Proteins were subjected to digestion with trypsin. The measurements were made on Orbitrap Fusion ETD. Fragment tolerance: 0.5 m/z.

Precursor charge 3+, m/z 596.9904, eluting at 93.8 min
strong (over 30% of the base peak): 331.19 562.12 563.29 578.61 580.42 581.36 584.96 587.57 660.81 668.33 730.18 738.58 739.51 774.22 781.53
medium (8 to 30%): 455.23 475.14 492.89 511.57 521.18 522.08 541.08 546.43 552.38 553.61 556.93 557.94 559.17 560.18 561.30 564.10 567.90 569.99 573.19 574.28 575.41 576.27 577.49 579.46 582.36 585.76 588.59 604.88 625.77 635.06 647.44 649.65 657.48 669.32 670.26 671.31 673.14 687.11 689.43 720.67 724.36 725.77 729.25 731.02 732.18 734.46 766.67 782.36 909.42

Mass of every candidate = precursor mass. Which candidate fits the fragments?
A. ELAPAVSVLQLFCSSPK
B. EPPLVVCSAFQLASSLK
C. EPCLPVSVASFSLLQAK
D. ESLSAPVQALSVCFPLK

Answer: A

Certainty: 99%
Fragment assignments: {"y3": 331.19, "y8 2+": 455.23, "y5": 521.18, "y10 2+ or b11 2+": 561.30, "b6": 581.36, "y11 2+": 604.88, "b12 2+": 635.06, "y6": 668.33, "y6 isotope": 669.32, "b14 2+": 730.18, "y14 2+": 738.58, "y15 2+": 774.22, "y7": 781.53, "y7 isotope": 782.36, "y8": 909.42}